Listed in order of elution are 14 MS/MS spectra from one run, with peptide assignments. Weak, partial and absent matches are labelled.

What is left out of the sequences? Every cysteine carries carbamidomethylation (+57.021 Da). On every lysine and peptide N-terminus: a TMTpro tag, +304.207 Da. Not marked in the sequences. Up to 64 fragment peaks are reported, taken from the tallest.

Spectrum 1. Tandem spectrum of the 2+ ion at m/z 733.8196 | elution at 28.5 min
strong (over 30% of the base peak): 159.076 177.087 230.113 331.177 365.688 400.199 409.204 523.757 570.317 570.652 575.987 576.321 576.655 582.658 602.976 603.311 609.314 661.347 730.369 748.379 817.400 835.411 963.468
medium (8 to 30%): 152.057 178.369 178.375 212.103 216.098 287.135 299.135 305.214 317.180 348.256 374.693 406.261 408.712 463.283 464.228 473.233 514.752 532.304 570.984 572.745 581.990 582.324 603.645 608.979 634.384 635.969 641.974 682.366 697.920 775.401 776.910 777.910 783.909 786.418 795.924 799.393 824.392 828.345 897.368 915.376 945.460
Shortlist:
* TGS[+79.9663]ESSQTGASA: 99%
Error: -0.8 ppm
Backbone bonds with an ion: 3 of 11
Organism: Mus musculus
Neutral mass: 1465.625 Da
Ions assigned: 177.087 (y2), 406.261 (b1), 463.283 (b2), 159.076 (y2-H2O), 230.113 (y3-H2O), 287.135 (y4-H2O), 532.304 (b3-H3PO4), 661.347 (b4-H3PO4), 748.379 (b5-H3PO4), 828.345 (b5-H2O), 835.411 (b6-H3PO4), 915.376 (b6-H2O), 963.468 (b7-H3PO4), 216.098 (int GAS), 305.214 (whole tag)

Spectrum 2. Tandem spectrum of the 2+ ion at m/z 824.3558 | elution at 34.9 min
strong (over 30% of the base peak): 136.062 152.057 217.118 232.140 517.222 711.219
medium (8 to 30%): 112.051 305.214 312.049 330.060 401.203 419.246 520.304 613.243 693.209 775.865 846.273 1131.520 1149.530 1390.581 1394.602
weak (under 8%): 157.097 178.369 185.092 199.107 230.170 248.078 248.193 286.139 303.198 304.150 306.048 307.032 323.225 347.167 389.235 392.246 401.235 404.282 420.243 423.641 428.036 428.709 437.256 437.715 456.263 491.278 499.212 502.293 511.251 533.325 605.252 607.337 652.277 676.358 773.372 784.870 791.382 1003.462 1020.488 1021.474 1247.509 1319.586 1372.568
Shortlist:
* SQSSDT[+79.9663]EQPSPT: 65%
* SQSS[+79.9663]DTEQPSPT: 35%
Too few site-determining ions to place the modification firmly.
Organism: Mus musculus
Neutral mass: 1646.697 Da
Ions assigned, assuming the first: 217.118 (y2), 304.150 (y3), 401.203 (y4), 392.246 (b1), 520.304 (b2), 607.337 (b3), 1247.509 (b8), 199.107 (y2-H2O), 286.139 (y3-H2O), 511.251 (y5-H2O), 502.293 (b2-H2O), 676.358 (b4-H2O), 791.382 (b5-H2O), 1021.474 (b7-H3PO4), 1149.530 (b8-H3PO4), 305.214 (whole tag)

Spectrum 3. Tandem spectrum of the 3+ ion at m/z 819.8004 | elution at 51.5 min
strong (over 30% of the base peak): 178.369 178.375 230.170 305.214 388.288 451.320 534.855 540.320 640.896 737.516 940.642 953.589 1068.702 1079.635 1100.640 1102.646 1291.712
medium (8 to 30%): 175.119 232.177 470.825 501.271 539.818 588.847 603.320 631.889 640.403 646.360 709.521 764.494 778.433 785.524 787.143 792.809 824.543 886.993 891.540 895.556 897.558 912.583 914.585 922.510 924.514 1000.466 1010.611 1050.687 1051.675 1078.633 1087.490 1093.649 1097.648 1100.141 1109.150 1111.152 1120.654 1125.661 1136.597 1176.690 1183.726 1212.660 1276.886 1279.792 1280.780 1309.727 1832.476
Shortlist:
* KSEGS[+79.9663]PN[+0.9840]QGKK: 90%
Error: +0.5 ppm
Backbone bonds with an ion: 9 of 10
Organism: Mus musculus
Neutral mass: 2456.379 Da
Ions assigned: 451.320 (y1), 940.642 (y3), 470.825 (y3++), 1068.702 (y4), 534.855 (y4++), 1183.726 (y5), 1280.780 (y6), 640.896 (y6++), 737.516 (b1), 824.543 (b2), 953.589 (b3), 1010.611 (b4), 1050.687 (y4-H2O), 1051.675 (y4-NH3), 1079.635 (b5-H3PO4), 540.320 (b5-H3PO4++), 1176.690 (b6-H3PO4), 588.847 (b6-H3PO4++), 1291.712 (b7-H3PO4), 646.360 (b7-H3PO4++), 709.521 (a1), 787.143 (precursor-H3PO4+++), 305.214 (whole tag)

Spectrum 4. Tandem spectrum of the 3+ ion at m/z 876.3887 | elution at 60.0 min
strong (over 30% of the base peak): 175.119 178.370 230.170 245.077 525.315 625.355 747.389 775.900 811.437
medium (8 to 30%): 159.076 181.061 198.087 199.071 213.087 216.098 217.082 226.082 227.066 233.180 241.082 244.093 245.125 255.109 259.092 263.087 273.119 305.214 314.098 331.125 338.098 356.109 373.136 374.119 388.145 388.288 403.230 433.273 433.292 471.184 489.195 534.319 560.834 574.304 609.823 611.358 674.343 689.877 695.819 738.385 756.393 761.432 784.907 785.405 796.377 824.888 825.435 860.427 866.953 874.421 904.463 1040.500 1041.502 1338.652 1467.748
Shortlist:
* QKS[+79.9663]DAEEDGVTGSQDEED: 99%
Error: +1.0 ppm
Backbone bonds with an ion: 9 of 17
Organism: Mus musculus
Neutral mass: 2626.144 Da
Ions assigned: 263.087 (y2), 433.273 (b1), 433.292 (b2++), 574.304 (b4++), 609.823 (b5++), 674.343 (b6++), 796.377 (b8++), 824.888 (b9++), 874.421 (b10++), 245.077 (y2-H2O), 374.119 (y3-H2O), 525.315 (b4-H3PO4++), 560.834 (b5-H3PO4++), 625.355 (b6-H3PO4++), 689.877 (b7-H3PO4++), 747.389 (b8-H3PO4++), 775.900 (b9-H3PO4++), 825.435 (b10-H3PO4++), 904.463 (b12-H3PO4++), 159.076 (int TG), 198.087 (int SQ-H2O), 216.098 (int SQ), 241.082 (int EE-H2O), 244.093 (int QD), 255.109 (int GSQ-H2O), 259.092 (int EE), 273.119 (int GSQ), 331.125 (int SQD), 373.136 (int QDE), 388.145 (int GSQD), 305.214 (whole tag)

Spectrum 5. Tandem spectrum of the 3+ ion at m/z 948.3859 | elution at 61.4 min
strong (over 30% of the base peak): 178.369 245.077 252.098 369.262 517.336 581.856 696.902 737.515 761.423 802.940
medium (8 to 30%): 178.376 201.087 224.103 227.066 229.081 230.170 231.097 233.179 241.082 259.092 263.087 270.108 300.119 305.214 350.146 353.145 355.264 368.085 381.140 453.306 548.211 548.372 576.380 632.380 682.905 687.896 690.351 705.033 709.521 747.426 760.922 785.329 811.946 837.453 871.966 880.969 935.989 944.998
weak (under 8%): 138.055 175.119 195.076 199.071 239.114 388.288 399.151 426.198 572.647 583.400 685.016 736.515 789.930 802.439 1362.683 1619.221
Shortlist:
* KPAQETEETS[+79.9663]S[+79.9663]QES[+79.9663]AEED: 45%
* KPAQETEET[+79.9663]SS[+79.9663]QES[+79.9663]AEED: 25%
* KPAQETEET[+79.9663]S[+79.9663]SQES[+79.9663]AEED: 10%
Too few site-determining ions to place the modification firmly.
Neutral mass: 2842.136 Da
Ions assigned, assuming the first: 263.087 (y2), 737.515 (b1), 369.262 (b1++), 453.306 (b3++), 517.336 (b4++), 581.856 (b5++), 632.380 (b6++), 696.902 (b7++), 761.423 (b8++), 811.946 (b9++), 245.077 (y2-H2O), 687.896 (b7-H2O++), 802.940 (b9-H2O++), 709.521 (a1), 201.087 (int AE), 231.097 (int ET), 241.082 (int EE-H2O), 259.092 (int EE), 368.085 (int ES[+79.9663]A), 426.198 (int PAQE), 305.214 (whole tag)

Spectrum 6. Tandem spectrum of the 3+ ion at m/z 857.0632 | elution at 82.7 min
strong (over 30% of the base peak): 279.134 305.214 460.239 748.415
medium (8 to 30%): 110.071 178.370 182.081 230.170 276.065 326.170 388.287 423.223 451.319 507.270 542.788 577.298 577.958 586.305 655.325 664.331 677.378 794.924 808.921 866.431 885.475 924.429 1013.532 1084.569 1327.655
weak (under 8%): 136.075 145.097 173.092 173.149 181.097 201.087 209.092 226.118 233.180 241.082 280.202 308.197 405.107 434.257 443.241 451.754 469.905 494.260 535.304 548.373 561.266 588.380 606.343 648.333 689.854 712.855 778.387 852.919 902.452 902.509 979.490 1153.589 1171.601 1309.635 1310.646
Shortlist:
* ETAAAHQASSS[+79.9663]PPIDAATAEPY: 75%
* ETAAAHQASS[+79.9663]SPPIDAATAEPY: 20%
Too few site-determining ions to place the modification firmly.
Organism: Mus musculus
Neutral mass: 2568.168 Da
Ions assigned, assuming the first: 182.081 (y1), 279.134 (y2), 434.257 (b1), 535.304 (b2), 606.343 (b3), 677.378 (b4), 748.415 (b5), 885.475 (b6), 443.241 (b6++), 1013.532 (b7), 507.270 (b7++), 1084.569 (b8), 542.788 (b8++), 1171.601 (b9), 586.305 (b9++), 924.429 (b15++), 1153.589 (b9-H2O), 577.298 (b9-H2O++), 1327.655 (b11-H3PO4), 664.331 (b11-H3PO4++), 712.855 (b12-H3PO4++), 145.097 (int TA-CO), 173.092 (int TA), 201.087 (int AE), 308.197 (int PPI), 326.170 (int PID), 423.223 (int PPID), 494.260 (int PPIDA), 110.071 (immonium H), 136.075 (immonium Y), 305.214 (whole tag)

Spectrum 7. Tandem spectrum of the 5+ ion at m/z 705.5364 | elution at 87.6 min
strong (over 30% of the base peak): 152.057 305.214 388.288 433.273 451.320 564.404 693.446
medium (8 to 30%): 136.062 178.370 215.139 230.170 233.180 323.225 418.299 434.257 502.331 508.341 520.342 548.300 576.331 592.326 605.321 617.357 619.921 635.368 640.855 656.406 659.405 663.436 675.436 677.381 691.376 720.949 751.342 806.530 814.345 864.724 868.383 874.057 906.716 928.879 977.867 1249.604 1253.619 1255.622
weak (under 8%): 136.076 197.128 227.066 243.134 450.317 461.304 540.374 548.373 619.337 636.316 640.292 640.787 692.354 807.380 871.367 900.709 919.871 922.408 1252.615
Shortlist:
* QN[+0.9840]GSNDS[+79.9663]DRYSDNDEDSKIELK with an M+1 precursor: 80%
* Q[+0.9840]NGSNDS[+79.9663]DRYSDNDEDSKIELK with an M+1 precursor: 10%
Organism: Mus musculus
Neutral mass: 3522.646 Da (M+1 peak)
Ions assigned, assuming the first: 451.320 (y1), 564.404 (y2), 693.446 (y3), 806.530 (y4), 619.921 (y5++), 663.436 (y6++), 720.949 (y7++), 433.273 (b1), 548.300 (b2), 605.321 (b3), 692.354 (b4), 675.436 (y3-H2O), 617.357 (int DSK-H2O), 635.368 (int DSK), 136.076 (immonium Y), 305.214 (whole tag)

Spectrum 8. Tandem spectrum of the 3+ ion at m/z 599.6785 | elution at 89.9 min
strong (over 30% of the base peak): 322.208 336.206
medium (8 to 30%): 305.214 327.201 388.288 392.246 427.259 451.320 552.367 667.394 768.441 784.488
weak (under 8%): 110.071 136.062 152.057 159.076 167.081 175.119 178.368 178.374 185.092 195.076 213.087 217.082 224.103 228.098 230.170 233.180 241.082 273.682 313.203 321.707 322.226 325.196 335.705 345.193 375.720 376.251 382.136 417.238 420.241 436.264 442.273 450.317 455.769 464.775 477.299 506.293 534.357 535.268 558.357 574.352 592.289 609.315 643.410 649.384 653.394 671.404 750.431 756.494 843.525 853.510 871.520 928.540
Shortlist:
* SLS[-18.0106]PLSGTTDTK: 85%
Error: -2.2 ppm
Backbone bonds with an ion: 10 of 11
Organism: Mus musculus
Neutral mass: 1796.014 Da
Ions assigned: 451.320 (y1), 552.367 (y2), 667.394 (y3), 768.441 (y4), 392.246 (b1), 574.352 (b3), 671.404 (b4), 784.488 (b5), 871.520 (b6), 928.540 (b7), 534.357 (y2-H2O), 649.384 (y3-H2O), 325.196 (y3-H2O++), 750.431 (y4-H2O), 375.720 (y4-H2O++), 653.394 (b4-H2O), 853.510 (b6-H2O), 643.410 (a4), 756.494 (a5), 843.525 (a6), 305.214 (whole tag)

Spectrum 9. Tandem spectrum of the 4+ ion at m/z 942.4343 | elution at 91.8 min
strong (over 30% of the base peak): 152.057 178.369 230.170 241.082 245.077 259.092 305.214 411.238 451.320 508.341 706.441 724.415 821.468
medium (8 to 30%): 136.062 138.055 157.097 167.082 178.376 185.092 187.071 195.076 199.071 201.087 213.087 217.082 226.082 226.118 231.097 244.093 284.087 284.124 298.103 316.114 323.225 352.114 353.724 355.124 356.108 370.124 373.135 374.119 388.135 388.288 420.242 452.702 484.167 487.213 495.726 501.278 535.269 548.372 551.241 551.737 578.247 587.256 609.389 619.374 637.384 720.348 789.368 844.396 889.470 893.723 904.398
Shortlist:
* DDGQS[+79.9663]DS[+79.9663]QAVDGDGKTEASEALPSEGK with an M+1 precursor: 45%
* DDGQS[+79.9663]DSQAVDGDGKTEAS[+79.9663]EALPSEGK with an M+1 precursor: 25%
* DDGQS[+79.9663]DSQAVDGDGKT[+79.9663]EASEALPSEGK with an M+1 precursor: 15%
Too few site-determining ions to place the modification firmly.
Organism: Mus musculus
Neutral mass: 3765.708 Da (M+1 peak)
Ions assigned, assuming the first: 451.320 (y1), 508.341 (y2), 637.384 (y3), 724.415 (y4), 821.468 (y5), 411.238 (y5++), 420.242 (b1), 535.269 (b2), 720.348 (b4), 619.374 (y3-H2O), 789.368 (b5-H3PO4), 904.398 (b6-H3PO4), 305.214 (whole tag)

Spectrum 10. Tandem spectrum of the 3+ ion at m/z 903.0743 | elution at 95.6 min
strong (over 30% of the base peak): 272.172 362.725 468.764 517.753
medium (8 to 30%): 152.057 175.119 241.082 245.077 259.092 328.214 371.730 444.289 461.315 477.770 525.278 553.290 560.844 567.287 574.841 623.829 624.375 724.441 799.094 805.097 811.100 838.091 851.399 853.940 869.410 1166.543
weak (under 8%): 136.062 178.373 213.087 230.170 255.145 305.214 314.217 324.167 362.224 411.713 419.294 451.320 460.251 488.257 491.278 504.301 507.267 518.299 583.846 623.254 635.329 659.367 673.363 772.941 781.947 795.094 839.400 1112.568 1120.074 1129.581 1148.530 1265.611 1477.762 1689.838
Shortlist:
* RPPS[+79.9663]PDVIVLS[+79.9663]DSEQPSS[+79.9663]PR: 85%
* RPPS[+79.9663]PDVIVLSDS[+79.9663]EQPSS[+79.9663]PR: 5%
Too few site-determining ions to place the modification firmly.
Error: -0.7 ppm
Backbone bonds with an ion: 10 of 19
Organism: Mus musculus
Neutral mass: 2706.201 Da
Ions assigned, assuming the first: 175.119 (y1), 272.172 (y2), 623.254 (y5), 461.315 (b1), 328.214 (b3++), 411.713 (b4++), 517.753 (b6++), 567.287 (b7++), 623.829 (b8++), 673.363 (b9++), 255.145 (y2-NH3), 525.278 (y5-H3PO4), 869.410 (y8-H3PO4), 724.441 (b4-H3PO4), 362.725 (b4-H3PO4++), 468.764 (b6-H3PO4++), 518.299 (b7-H3PO4++), 574.841 (b8-H3PO4++), 624.375 (b9-H3PO4++), 213.087 (int PD), 305.214 (whole tag)

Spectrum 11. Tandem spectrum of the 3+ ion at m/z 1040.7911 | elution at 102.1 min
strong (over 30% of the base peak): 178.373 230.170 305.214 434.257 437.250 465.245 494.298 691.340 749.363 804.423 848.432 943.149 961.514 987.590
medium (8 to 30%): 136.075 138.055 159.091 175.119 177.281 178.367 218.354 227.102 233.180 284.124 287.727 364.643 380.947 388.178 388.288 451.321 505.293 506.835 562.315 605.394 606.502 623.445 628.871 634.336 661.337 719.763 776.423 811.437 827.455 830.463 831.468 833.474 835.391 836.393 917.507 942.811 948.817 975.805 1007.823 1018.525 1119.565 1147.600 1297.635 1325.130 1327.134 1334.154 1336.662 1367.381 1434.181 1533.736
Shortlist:
* CPEILSDES[+79.9663]S[+79.9663]S[+79.9663]DEDEKK: 65%
* CPEILS[+79.9663]DES[+79.9663]S[+79.9663]SDEDEKK: 15%
* CPEILS[+79.9663]DES[+79.9663]SS[+79.9663]DEDEKK: 10%
* CPEILS[+79.9663]DESS[+79.9663]S[+79.9663]DEDEKK: 5%
Too few site-determining ions to place the modification firmly.
Organism: Mus musculus
Neutral mass: 3119.351 Da
Ions assigned, assuming the first: 451.321 (y1), 506.835 (y3++), 628.871 (y5++), 465.245 (b1), 691.340 (b3), 804.423 (b4), 917.507 (b5), 1119.565 (b7), 437.250 (a1), 776.423 (a4), 305.214 (whole tag)

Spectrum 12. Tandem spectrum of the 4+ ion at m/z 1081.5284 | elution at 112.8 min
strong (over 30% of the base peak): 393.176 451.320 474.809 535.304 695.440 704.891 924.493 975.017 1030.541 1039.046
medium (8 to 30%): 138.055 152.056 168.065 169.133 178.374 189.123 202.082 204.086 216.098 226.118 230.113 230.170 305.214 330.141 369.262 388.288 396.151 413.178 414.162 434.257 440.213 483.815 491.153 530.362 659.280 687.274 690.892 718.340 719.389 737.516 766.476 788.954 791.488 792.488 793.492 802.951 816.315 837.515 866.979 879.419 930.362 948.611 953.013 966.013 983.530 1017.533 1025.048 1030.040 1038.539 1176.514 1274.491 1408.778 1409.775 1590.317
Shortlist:
* ETPSCPKPVQDTQPPES[+79.9663]PVENSEQLLQTNSGAVA: 50%
* ETPSCPKPVQDTQPPESPVENSEQLLQTNS[+79.9663]GAVA: 15%
* ETPSCPKPVQDTQPPESPVENS[+79.9663]EQLLQTNSGAVA: 10%
* ETPSCPKPVQDTQPPESPVENSEQLLQT[+79.9663]NSGAVA: 10%
Too few site-determining ions to place the modification firmly.
Organism: Mus musculus
Neutral mass: 4322.084 Da
Ions assigned, assuming the first: 189.123 (y2), 434.257 (b1), 535.304 (b2), 719.389 (b4), 879.419 (b5), 1408.778 (b7), 704.891 (b7++), 802.951 (b9++), 866.979 (b10++), 924.493 (b11++), 975.017 (b12++), 1039.046 (b13++), 966.013 (b12-H2O++), 1030.040 (b13-H2O++), 1030.541 (b13-NH3++), 216.098 (int SGA), 330.141 (int NSGA), 440.213 (int PVQD), 491.153 (int PPES[+79.9663]), 687.274 (int PPES[+79.9663]PV), 305.214 (whole tag), 1409.775 (b7 iso1)

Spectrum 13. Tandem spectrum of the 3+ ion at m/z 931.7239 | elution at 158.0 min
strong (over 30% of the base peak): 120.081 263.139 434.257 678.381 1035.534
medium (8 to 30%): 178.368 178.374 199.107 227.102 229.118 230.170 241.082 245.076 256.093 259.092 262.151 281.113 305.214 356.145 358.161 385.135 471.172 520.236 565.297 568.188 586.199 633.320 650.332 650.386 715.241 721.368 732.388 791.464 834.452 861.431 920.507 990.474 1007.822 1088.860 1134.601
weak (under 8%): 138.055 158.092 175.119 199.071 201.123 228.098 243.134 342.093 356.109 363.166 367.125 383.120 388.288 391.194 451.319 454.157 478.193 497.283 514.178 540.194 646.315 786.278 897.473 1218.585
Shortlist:
* EMLLEDVGS[+79.9663]EEEPEEDDEAPF: 90%
Error: +1.0 ppm
Backbone bonds with an ion: 8 of 20
Organism: Mus musculus
Neutral mass: 2792.150 Da
Ions assigned: 263.139 (y2), 434.257 (b1), 565.297 (b2), 678.381 (b3), 791.464 (b4), 920.507 (b5), 1035.534 (b6), 1134.601 (b7), 650.386 (a3), 356.145 (int EEP), 358.161 (int LED), 471.172 (int PEED), 586.199 (int PEEDD), 715.241 (int PEEDDE), 120.081 (immonium F), 305.214 (whole tag)

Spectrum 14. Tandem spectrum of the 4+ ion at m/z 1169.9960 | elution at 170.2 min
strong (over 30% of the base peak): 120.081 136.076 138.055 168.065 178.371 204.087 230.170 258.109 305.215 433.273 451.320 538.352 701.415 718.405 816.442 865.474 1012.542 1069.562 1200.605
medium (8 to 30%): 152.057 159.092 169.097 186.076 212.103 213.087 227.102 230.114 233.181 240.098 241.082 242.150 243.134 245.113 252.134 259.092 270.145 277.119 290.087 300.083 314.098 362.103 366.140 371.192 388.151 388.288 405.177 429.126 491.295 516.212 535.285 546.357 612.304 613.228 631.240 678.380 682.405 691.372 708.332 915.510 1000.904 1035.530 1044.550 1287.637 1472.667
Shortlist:
* QLGDFFGMSNSYAECYPATMDDMAVDS[+79.9663]DEEVDYSK with an M+1 precursor: 65%
* QLGDFFGMSNS[+79.9663]YAECYPATMDDMAVDSDEEVDYSK with an M+1 precursor: 15%
Too few site-determining ions to place the modification firmly.
Neutral mass: 4675.955 Da (M+1 peak)
Ions assigned, assuming the first: 451.320 (y1), 538.352 (y2), 701.415 (y3), 816.442 (y4), 915.510 (y5), 1044.550 (y6), 433.273 (b1), 546.357 (b2), 718.405 (b4), 865.474 (b5), 1012.542 (b6), 1069.562 (b7), 1200.605 (b8), 1287.637 (b9), 1472.667 (y10-H3PO4), 169.097 (int PA), 241.082 (int EE-H2O), 252.134 (int PAT-H2O), 259.092 (int EE), 270.145 (int PAT), 362.103 (int MDD), 516.212 (int PATMD), 631.240 (int PATMDD), 120.081 (immonium F), 136.076 (immonium Y), 305.215 (whole tag)

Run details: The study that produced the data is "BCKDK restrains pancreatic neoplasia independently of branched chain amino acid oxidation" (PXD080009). The biological source of the sample is Mus musculus. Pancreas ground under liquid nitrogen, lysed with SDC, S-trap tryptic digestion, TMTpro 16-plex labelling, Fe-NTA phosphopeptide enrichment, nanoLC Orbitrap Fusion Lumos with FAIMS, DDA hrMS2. Experimental condition: material: pancreas tissue; extract: phosphopeptide enrichment (Fe-NTA). Enzyme: trypsin. How were the spectra acquired? On Orbitrap Fusion Lumos, using HCD.